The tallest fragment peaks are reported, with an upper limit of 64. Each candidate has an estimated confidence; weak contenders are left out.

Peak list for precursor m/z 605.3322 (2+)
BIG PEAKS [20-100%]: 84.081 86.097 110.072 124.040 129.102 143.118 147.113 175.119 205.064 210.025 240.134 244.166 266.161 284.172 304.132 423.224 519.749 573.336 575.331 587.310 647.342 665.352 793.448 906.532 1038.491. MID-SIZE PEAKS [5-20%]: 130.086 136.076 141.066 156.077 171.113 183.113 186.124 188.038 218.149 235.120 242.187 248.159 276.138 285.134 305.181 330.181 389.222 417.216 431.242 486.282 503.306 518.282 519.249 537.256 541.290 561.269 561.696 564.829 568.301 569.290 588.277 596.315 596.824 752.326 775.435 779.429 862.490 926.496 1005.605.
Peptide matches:
1. GM(+15.99)VLKPHFHK	secure
PTMs: oxidation on M2
Chemical formula: C56H88N16O12S
Intensity explained: 62%
Bonds covered: 8 of 9
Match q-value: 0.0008
Source protein: Large ribosomal subunit protein eL13 (RPL13, P26373)
Location: 7-16
Measured neutral mass: 1208.650 Da
Order not fixed by the main ion series: G1-M2
Peak assignments:
  147.11 y_1
  284.17 y_2
  431.24 y_3
  568.30 y_4
  665.35 y_5
  793.45 y_6
  906.53 y_7
  1005.61 y_8
  503.31 y_8++
  205.06 b_2
  304.13 b_3
  417.22 b_4
  779.43 b_7
  926.50 b_8
  129.10 y_1-H2O
  130.09 y_1-NH3
  266.16 y_2-H2O
  141.07 b_2-CH4SO
  240.13 b_3-CH4SO
  862.49 b_8-CH4SO
  276.14 a_3
  389.22 a_4
  573.34 parent-CH4SO++
  596.82 parent-NH3++
  235.12 internal-PH
  242.19 internal-LK
  285.13 internal-HF
  519.25 internal-PHFH
  84.08 imm K-NH3
  86.10 imm L/I
  110.07 imm H

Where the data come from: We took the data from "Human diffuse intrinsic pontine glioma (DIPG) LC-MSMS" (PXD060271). The sample analysed here came from Homo sapiens. Sample details: material: cells; extract: anti-Flag immunoprecipitation. Enzyme: trypsin. For these measurements the instrument was Q Exactive HF and fragmentation was done by HCD.